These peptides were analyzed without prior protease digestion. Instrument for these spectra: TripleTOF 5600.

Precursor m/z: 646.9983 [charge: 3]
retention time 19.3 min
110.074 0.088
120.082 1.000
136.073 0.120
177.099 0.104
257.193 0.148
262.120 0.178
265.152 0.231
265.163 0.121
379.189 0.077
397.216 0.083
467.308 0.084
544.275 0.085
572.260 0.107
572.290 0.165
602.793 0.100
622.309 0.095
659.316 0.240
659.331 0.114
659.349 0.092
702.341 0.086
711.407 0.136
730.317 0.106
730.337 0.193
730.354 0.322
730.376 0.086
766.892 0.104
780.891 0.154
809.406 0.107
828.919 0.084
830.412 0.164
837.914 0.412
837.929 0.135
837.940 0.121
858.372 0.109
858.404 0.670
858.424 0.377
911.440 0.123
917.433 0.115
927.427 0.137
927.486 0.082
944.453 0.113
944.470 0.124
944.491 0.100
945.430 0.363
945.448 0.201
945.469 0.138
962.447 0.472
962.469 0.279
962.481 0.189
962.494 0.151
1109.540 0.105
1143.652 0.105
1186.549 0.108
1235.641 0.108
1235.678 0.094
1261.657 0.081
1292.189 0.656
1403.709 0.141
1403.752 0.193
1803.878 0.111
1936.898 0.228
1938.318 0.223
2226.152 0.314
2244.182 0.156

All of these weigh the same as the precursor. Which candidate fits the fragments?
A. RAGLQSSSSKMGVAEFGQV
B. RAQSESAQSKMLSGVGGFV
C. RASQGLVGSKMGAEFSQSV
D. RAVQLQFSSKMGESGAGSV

RAQSESAQSKMLSGVGGFV, option B. b and y ions that find a matching peak: 1 for A, 14 for B, 2 for C and 2 for D.

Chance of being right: 99%
Fragment annotation: y(2) 265.152, y(4) 379.189, y(7) 622.309, b(5) 572.290, b(6) 659.316, b(7) 730.354, b(8) 858.404, b(9) 945.430, b(11)^2+ 602.793, b(12)^2+ 659.331, b(15)^2+ 780.891, b(16)^2+ 809.406, b(17)^2+ 837.914, b(18)^2+ 911.440, b(9)-H2O 927.427, b(11)-H2O 1186.549, b(17)-H2O^2+ 828.919, b(18)-H2O 1803.878, a(5) 544.275, a(7) 702.341, a(8) 830.412, a(9) 917.433, internal GGF 262.120, imm. F 120.082